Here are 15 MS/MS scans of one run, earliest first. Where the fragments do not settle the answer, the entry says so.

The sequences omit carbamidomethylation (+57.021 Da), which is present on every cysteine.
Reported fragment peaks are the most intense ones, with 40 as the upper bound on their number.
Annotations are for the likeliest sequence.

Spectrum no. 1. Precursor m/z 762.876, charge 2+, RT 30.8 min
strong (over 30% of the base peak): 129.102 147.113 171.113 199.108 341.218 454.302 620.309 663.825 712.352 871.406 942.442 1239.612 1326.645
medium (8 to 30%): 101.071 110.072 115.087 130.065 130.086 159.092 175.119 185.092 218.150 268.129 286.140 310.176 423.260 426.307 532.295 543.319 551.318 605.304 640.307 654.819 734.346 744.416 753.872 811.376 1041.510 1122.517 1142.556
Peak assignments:
* 147.113 = y1 +K
* 218.150 = y2 +A
* 605.304 = y5 +SNW
* 734.346 = y6 +E
* 871.406 = y7 +H
* 942.442 = y8 +A
* 1041.510 = y9 +V
* 1142.556 = y10 +T
* 1239.612 = y11 +P
* 620.309 = y11++
* 1326.645 = y12 +S
* 663.825 = y12++
* 712.352 = y13++ +P
* 199.108 = b2 +TP
* 286.140 = b3 +S
* 129.102 = y1-H2O
* 130.086 = y1-NH3
* 654.819 = y12-H2O++
* 268.129 = b3-H2O
* 171.113 = a2
* 753.872 = precursor-H2O++
* 185.092 = internal PS
* 110.072 = H immonium
* 159.092 = W immonium
Shortlist: {"TPSPTVAHESNWAK": "near certain"}

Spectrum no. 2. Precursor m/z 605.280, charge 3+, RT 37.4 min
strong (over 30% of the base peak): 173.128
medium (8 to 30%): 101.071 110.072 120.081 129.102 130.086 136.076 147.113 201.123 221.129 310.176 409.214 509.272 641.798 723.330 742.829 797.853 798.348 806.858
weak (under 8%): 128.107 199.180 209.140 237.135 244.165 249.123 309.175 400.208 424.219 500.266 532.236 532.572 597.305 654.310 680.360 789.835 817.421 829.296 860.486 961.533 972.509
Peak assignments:
* 147.113 = y1 +K
* 310.176 = y2 +Y
* 424.219 = y3 +N
* 654.310 = y5 +TE
* 641.798 = y10++
* 742.829 = y12++ +SD
* 806.858 = y13++ +Q
* 201.123 = b2 +SI
* 129.102 = y1-H2O
* 130.086 = y1-NH3
* 797.853 = y13-H2O++
* 798.348 = y13-NH3++
* 173.128 = a2
* 101.071 = Q immonium
* 136.076 = Y immonium
Shortlist: {"SIQSDERDDITENYK as its M+1 isotope": "very likely"}

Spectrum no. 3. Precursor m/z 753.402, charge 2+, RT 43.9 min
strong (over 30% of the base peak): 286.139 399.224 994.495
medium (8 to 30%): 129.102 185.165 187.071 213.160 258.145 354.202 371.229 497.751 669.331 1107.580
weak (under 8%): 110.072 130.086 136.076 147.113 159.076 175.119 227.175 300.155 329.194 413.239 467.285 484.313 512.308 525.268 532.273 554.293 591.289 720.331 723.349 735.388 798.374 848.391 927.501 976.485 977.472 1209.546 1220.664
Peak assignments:
* 147.113 = y1 +K
* 532.273 = y4 +QQQ(deam)
* 669.331 = y5 +H
* 798.374 = y6 +E
* 994.495 = y8 +PV
* 497.751 = y8++
* 1107.580 = y9 +L
* 554.293 = y9++
* 1220.664 = y10 +L
* 187.071 = b2 +GE
* 286.139 = b3 +V
* 399.224 = b4 +L
* 512.308 = b5 +L
* 129.102 = y1-H2O
* 130.086 = y1-NH3
* 976.485 = y8-H2O
* 977.472 = y8-NH3
* 159.076 = a2
* 258.145 = a3
* 371.229 = a4
* 484.313 = a5
* 185.165 = internal VL-CO
* 213.160 = internal VL
* 227.175 = internal LL
* 591.289 = internal PVEHQ
* 110.072 = H immonium
Shortlist: {"GEVLLPVEHQQQ(deam)K": "toss-up", "GEVLLPVEHQ(deam)QQK": "long shot", "GEVLLPVEHQQ(deam)QK": "long shot"}

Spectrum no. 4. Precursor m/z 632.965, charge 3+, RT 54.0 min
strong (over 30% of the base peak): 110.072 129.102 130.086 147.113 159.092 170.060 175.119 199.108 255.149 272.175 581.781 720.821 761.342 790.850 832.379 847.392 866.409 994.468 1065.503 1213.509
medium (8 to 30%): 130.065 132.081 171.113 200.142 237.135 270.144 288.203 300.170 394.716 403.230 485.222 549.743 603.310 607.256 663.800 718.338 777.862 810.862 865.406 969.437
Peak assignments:
* 175.119 = y1 +R
* 403.230 = y3 +VE
* 761.342 = y6 +NED
* 832.379 = y7 +A
* 969.437 = y8 +H
* 485.222 = y8++
* 549.743 = y9++ +E
* 1213.509 = y10 +D
* 607.256 = y10++
* 663.800 = y11++ +I
* 300.170 = b2 +WL
* 1065.503 = b8
* 790.850 = y13-NH3++
* 847.392 = y14-NH3++
* 272.175 = a2
* 110.072 = H immonium
* 159.092 = W immonium
Shortlist: {"WLRN(deam)IDEHANEDVER": "likely", "WLR(cit)NIDEHANEDVER": "long shot"}

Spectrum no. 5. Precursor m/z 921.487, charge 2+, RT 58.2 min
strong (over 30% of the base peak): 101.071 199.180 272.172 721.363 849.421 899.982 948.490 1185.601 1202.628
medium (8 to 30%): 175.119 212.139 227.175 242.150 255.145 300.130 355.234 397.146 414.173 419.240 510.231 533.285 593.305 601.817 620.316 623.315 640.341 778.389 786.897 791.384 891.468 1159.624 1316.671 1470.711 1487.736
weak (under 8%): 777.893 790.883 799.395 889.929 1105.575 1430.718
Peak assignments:
* 175.119 = y1 +R
* 272.172 = y2 +P
* 419.240 = y3 +F
* 533.285 = y4 +N
* 620.316 = y5 +S
* 721.363 = y6 +T
* 849.421 = y7 +Q
* 948.490 = y8 +V
* 1105.575 = y9 +R(cit)
* 1202.628 = y10 +P
* 601.817 = y10++
* 1316.671 = y11 +N
* 1430.718 = y12 +N
* 1487.736 = y13 +G
* 227.175 = b2 +LI
* 355.234 = b3 +Q
* 640.341 = b6 +GNN
* 255.145 = y2-NH3
* 1185.601 = y10-NH3
* 593.305 = y10-NH3++
* 1470.711 = y13-NH3
* 799.395 = y14-H2O++
* 623.315 = b6-NH3
* 199.180 = a2
* 242.150 = internal IQ
* 300.130 = internal QGN
* 414.173 = internal QGNN
* 101.071 = Q immonium
Shortlist: {"LIQGNNPR(cit)VQTSNFPR": "near certain"}

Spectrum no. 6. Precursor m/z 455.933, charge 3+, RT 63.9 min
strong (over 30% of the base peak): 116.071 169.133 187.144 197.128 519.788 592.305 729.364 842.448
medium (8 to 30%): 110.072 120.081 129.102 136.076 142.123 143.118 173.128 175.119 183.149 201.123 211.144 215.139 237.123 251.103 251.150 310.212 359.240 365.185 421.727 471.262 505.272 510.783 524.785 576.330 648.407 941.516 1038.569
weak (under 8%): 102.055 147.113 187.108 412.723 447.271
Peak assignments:
* 175.119 = y1 +R
* 505.272 = y5
* 592.305 = y6 +S
* 729.364 = y7 +H
* 365.185 = y7++
* 842.448 = y8 +L
* 421.727 = y8++
* 941.516 = y9 +V
* 471.262 = y9++
* 1038.569 = y10 +P
* 519.788 = y10++
* 576.330 = y11++ +L
* 215.139 = b2 +IT
* 412.723 = y8-H2O++
* 510.783 = y10-H2O++
* 197.128 = b2-H2O
* 310.212 = b3-H2O
* 187.144 = a2
* 183.149 = internal LP-CO
* 211.144 = internal LP
* 251.150 = internal LH
* 447.271 = internal PVLH
* 110.072 = H immonium
Shortlist: {"ITLPVLHSATASR": "near certain"}

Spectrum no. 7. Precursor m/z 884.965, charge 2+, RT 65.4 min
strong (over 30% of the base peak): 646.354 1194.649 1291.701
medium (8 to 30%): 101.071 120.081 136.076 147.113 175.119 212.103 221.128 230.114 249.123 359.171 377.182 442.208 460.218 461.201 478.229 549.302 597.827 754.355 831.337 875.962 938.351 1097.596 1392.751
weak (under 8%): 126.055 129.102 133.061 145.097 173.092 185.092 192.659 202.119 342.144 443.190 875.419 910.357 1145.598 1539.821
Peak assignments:
* 147.113 = y1 +K
* 1097.596 = y9
* 549.302 = y9++
* 1194.649 = y10 +P
* 597.827 = y10++
* 1291.701 = y11 +P
* 646.354 = y11++
* 1392.751 = y12 +T
* 1539.821 = y13 +F
* 230.114 = b2 +QT
* 377.182 = b3 +F
* 478.229 = b4 +T
* 129.102 = y1-H2O
* 212.103 = b2-H2O
* 359.171 = b3-H2O
* 460.218 = b4-H2O
* 461.201 = b4-NH3
* 101.071 = a1
* 202.119 = a2
* 875.962 = precursor-H2O++
* 221.128 = internal TF-CO
* 249.123 = internal TF
* 120.081 = F immonium
Shortlist: {"QTFTPPPQLQQ(deam)QQVK": "long shot", "QTFTPPPQLQQQ(deam)QVK": "long shot", "QTFTPPPQLQ(deam)QQQVK": "long shot", "QTFTPPPQ(deam)LQQQQVK": "long shot"}

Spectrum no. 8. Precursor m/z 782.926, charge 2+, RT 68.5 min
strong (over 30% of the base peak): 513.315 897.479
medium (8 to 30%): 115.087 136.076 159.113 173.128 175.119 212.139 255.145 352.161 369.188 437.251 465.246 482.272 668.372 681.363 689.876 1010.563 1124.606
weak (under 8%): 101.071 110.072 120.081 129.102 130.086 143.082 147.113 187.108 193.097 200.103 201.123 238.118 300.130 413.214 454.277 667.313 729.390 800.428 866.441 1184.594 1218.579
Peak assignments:
* 175.119 = y1 +R
* 513.315 = y4 +PLQ
* 729.390 = y6 +TD
* 800.428 = y7 +A
* 897.479 = y8 +P
* 1010.563 = y9 +L
* 689.876 = y12++ +PRN(deam)
* 187.108 = b2 +SV
* 668.372 = b6
* 681.363 = y12-NH3++
* 159.113 = a2
* 369.188 = internal PRN(deam)
* 482.272 = internal PRN(deam)L
* 101.071 = Q immonium
Shortlist: {"SVPRN(deam)LPATDPLQR": "likely", "SVPR(cit)NLPATDPLQR": "long shot"}

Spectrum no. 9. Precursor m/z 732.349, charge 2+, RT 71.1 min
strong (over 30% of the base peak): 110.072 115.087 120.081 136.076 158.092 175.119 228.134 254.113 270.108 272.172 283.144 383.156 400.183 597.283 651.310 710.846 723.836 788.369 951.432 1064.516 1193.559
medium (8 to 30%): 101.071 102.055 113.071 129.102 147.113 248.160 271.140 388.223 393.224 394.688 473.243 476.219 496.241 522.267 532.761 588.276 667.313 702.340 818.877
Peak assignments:
* 175.119 = y1 +R
* 393.224 = y3 +FA
* 522.267 = y4 +E
* 651.310 = y5 +E
* 788.369 = y6 +H
* 394.688 = y6++
* 951.432 = y7 +Y
* 476.219 = y7++
* 1064.516 = y8 +L
* 532.761 = y8++
* 1193.559 = y9 +E
* 597.283 = y9++
* 158.092 = y1-NH3
* 588.276 = y9-H2O++
* 723.836 = precursor-NH3++
* 102.055 = E immonium
* 110.072 = H immonium
* 120.081 = F immonium
* 136.076 = Y immonium
Shortlist: {"(carb)-ARELYHEEFAR": "very likely"}

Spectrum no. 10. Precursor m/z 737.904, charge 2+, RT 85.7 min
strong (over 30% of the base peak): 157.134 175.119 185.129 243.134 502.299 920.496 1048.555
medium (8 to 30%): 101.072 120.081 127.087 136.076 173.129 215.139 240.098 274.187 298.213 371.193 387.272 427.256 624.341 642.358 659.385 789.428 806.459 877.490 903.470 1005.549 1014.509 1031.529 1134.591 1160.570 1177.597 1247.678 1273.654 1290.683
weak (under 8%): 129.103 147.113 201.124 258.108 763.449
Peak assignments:
* 175.119 = y1 +R
* 274.187 = y2 +V
* 387.272 = y3 +L
* 502.299 = y4 +D
* 659.385 = y5 +R(cit)
* 806.459 = y6 +F
* 920.496 = y7 +N
* 1048.555 = y8 +Q
* 1177.597 = y9 +E
* 1290.683 = y10 +L
* 185.129 = b2 +AI
* 298.213 = b3 +L
* 427.256 = b4 +E
* 642.358 = y5-NH3
* 789.428 = y6-NH3
* 903.470 = y7-NH3
* 1031.529 = y8-NH3
* 1160.570 = y9-NH3
* 1273.654 = y10-NH3
* 157.134 = a2
* 215.139 = internal LE-CO
* 240.098 = internal EQ-H2O
* 243.134 = internal LE
* 258.108 = internal EQ
* 371.193 = internal LEQ
* 101.072 = Q immonium
* 120.081 = F immonium
Shortlist: {"AILEQNFR(cit)DLVR": "near certain"}

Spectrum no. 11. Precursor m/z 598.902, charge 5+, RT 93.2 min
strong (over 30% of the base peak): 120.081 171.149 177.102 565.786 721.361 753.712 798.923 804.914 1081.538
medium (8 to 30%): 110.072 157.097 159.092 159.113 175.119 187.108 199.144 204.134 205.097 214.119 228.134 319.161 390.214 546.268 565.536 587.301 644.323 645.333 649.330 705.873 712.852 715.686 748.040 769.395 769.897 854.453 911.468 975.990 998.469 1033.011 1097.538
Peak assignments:
* 175.119 = y1 +R
* 587.301 = y8++
* 644.323 = y9++ +N
* 712.852 = y10++ +H
* 769.395 = y11++ +I
* 804.914 = y12++ +A
* 854.453 = y13++ +V
* 911.468 = y14++ +N
* 975.990 = y15++ +E
* 1033.011 = y16++ +N
* 1081.538 = y17++ +P
* 721.361 = y17+++
* 753.712 = y18+++ +P
* 205.097 = b2 +GF
* 546.268 = b6
* 645.333 = b7 +V
* 177.102 = a2
* 157.097 = internal GV
* 159.113 = internal VS-CO
* 187.108 = internal VS
* 214.119 = internal NV
* 228.134 = internal VQ
* 110.072 = H immonium
* 120.081 = F immonium
* 159.092 = W immonium
* 769.897 = y11++ isotope
Shortlist: {"GFGGVQVSPPNENVAIHNPFRPWWER": "near certain"}

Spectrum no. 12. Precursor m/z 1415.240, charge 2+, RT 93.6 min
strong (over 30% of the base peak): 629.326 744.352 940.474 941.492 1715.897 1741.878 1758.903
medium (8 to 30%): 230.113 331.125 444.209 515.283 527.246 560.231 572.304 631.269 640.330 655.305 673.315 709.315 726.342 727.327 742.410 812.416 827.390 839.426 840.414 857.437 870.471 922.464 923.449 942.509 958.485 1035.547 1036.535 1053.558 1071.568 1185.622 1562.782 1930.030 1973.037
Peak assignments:
* 515.283 = y5
* 572.304 = y6 +G
* 629.326 = y7 +G
* 742.410 = y8 +L
* 870.471 = y9 +Q
* 1185.622 = y12 +SR(cit)A
* 1562.782 = y15 +TFE
* 1758.903 = y17 +PV
* 1973.037 = y19 +TI
* 744.352 = b7
* 857.437 = b8 +I
* 958.485 = b9 +T
* 1071.568 = b10 +I
* 1741.878 = y17-NH3
* 726.342 = b7-H2O
* 727.327 = b7-NH3
* 839.426 = b8-H2O
* 840.414 = b8-NH3
* 940.474 = b9-H2O
* 1053.558 = b10-H2O
* 230.113 = internal TQ
* 331.125 = internal SNE
* 444.209 = internal SNEI
Shortlist: {"LATQSNEITIPVTFESR(cit)AQLGGPEAAK": "likely", "LATQSNEITIPVTFESRAQ(deam)LGGPEAAK": "long shot"}

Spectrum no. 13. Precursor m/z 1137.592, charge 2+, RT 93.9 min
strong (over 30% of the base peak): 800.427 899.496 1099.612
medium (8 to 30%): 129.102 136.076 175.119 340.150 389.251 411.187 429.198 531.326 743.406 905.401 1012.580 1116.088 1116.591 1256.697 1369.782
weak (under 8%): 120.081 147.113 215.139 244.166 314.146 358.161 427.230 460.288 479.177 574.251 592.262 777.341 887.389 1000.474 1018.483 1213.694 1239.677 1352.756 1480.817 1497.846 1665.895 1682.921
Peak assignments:
* 175.119 = y1 +R
* 389.251 = y3 +TI
* 460.288 = y4 +A
* 531.326 = y5 +A
* 743.406 = y7 +PD
* 800.427 = y8 +G
* 899.496 = y9 +V
* 1012.580 = y10 +L
* 1099.612 = y11 +S
* 1256.697 = y12 +R(cit)
* 1369.782 = y13 +L
* 1497.846 = y14 +Q
* 1682.921 = y16 +GQ
* 358.161 = b3 +EID
* 429.198 = b4 +A
* 592.262 = b5 +Y
* 777.341 = b7 +GQ
* 905.401 = b8 +Q
* 1018.483 = b9 +L
* 1239.677 = y12-NH3
* 1352.756 = y13-NH3
* 1480.817 = y14-NH3
* 1665.895 = y16-NH3
* 340.150 = b3-H2O
* 411.187 = b4-H2O
* 574.251 = b5-H2O
* 887.389 = b8-H2O
* 1000.474 = b9-H2O
* 215.139 = a2
* 314.146 = internal GQQ
* 427.230 = internal GQQL
* 136.076 = Y immonium
Shortlist: {"EIDAYGQQLR(cit)SLVGPDAATIR": "near certain"}

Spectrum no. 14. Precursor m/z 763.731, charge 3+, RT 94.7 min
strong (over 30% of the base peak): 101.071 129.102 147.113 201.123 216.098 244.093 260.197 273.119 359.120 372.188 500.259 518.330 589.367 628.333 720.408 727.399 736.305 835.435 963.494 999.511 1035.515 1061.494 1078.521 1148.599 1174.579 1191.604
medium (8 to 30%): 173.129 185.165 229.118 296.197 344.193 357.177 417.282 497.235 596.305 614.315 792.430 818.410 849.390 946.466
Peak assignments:
* 147.113 = y1 +K
* 260.197 = y2 +L
* 417.282 = y3 +R(cit)
* 518.330 = y4 +T
* 589.367 = y5 +A
* 720.408 = y6 +M
* 835.435 = y7 +D
* 963.494 = y8 +Q
* 1078.521 = y9 +D
* 1191.604 = y10 +I
* 596.305 = y10++
* 201.123 = b2 +LS
* 628.333 = b6
* 727.399 = b7 +V
* 999.511 = b10 +SQG
* 129.102 = y1-H2O
* 818.410 = y7-NH3
* 946.466 = y8-NH3
* 1061.494 = y9-NH3
* 1174.579 = y10-NH3
* 296.197 = b3-H2O
* 173.129 = a2
* 216.098 = internal SQ
* 229.118 = internal ID
* 244.093 = internal QD
* 273.119 = internal SQG
* 357.177 = internal LQD
* 359.120 = internal DQD
* 372.188 = internal VSQG
* 101.071 = Q immonium
Shortlist: {"LSLQDAVSQGVIDQDMATR(cit)LK": "near certain"}

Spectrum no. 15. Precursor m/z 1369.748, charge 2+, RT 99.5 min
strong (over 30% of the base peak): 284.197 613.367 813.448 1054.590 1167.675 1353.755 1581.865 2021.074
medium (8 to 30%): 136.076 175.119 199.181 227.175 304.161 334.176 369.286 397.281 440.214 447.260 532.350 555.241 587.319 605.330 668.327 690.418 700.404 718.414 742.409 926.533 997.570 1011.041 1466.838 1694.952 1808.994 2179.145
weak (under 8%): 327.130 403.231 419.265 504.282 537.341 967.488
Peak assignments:
* 175.119 = y1 +R
* 304.161 = y2 +E
* 403.231 = y3 +V
* 613.367 = y5 +PL
* 742.409 = y6 +E
* 813.448 = y7 +A
* 926.533 = y8 +I
* 997.570 = y9 +A
* 1054.590 = y10 +G
* 1167.675 = y11 +I
* 1353.755 = y12 +W
* 1466.838 = y13 +I
* 1581.865 = y14 +D
* 1694.952 = y15 +I
* 1808.994 = y16 +N
* 2021.074 = y18 +PD
* 1011.041 = y18++
* 2179.145 = y20 +GT
* 227.175 = b2 +LL
* 284.197 = b3 +G
* 397.281 = b4 +L
* 718.414 = b7 +YGT
* 700.404 = b7-H2O
* 199.181 = a2
* 369.286 = a4
* 690.418 = a7
* 327.130 = internal PDN
* 334.176 = internal GLY
* 440.214 = internal PDNI
* 447.260 = internal LGLY
* 555.241 = internal PDNID
* 668.327 = internal PDNIDI
* 136.076 = Y immonium
Shortlist: {"LLGLYGTPDNIDIWIGAIAEPLVER": "near certain"}

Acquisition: The specimen is from Homo sapiens. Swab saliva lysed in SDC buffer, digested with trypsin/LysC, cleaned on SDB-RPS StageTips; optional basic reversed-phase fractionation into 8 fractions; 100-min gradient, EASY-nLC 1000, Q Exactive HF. Sample conditions: material: saliva; clinical group: healthy; fraction: 6. The proteins had been digested by trypsin. For these spectra the fragmentation method was HCD.